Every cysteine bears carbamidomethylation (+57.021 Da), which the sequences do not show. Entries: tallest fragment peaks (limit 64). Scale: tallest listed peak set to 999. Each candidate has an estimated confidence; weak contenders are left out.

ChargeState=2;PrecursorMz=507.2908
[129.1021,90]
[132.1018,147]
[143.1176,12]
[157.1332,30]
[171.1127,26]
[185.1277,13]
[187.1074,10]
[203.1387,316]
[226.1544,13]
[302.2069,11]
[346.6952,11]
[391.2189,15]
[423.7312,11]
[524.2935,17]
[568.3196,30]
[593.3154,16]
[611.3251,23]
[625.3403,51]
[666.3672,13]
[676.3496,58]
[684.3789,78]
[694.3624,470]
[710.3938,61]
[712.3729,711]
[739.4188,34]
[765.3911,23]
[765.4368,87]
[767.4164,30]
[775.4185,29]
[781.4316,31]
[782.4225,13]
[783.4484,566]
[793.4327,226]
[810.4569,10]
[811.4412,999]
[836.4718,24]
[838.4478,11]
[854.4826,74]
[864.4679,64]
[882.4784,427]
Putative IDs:
#1 TPRGGVGSVAL - 99%
Calculated mass: 1012.5665 Da | Share of listed intensity explained: 87% | Backbone bonds with an ion: 5 of 10 | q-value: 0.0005 | Protein match: Kelch-like protein 8 (KLHL8, Q9P2G9) | Location: 448-458 | Measured neutral mass: 1012.567 Da | Order not fixed by the main ion series: T1-V6
Assignments: 132.1018 y1 | 203.1387 y2 | 302.2069 y3 | 568.3196 b6 | 625.3403 b7 | 712.3729 b8 | 811.4412 b9 | 882.4784 b10 | 185.1277 y2-H2O | 694.3624 b8-H2O | 793.4327 b9-H2O | 864.4679 b10-H2O | 171.1127 a2 | 684.3789 a8 | 783.4484 a9 | 854.4826 a10 | 187.1074 internal SV | 524.2935 internal PRGGVG

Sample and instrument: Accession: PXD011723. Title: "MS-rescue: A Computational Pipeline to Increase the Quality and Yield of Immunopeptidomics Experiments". The sample originates from Homo sapiens. Conditions of this sample: strain: Jurkat; material: cells; health: T-cell acute lymphoblastic leukemia; treatment: lysis with Triton X-100; dose: 0.113% (w/v); detergent concentration: high relative to critical micelle concentration; extract: HLA class I immunoprecipitation (W6/32); fraction: pooled odd fractions. The peptides went into the measurement without being digested by a protease. Spectra from Orbitrap Fusion Lumos.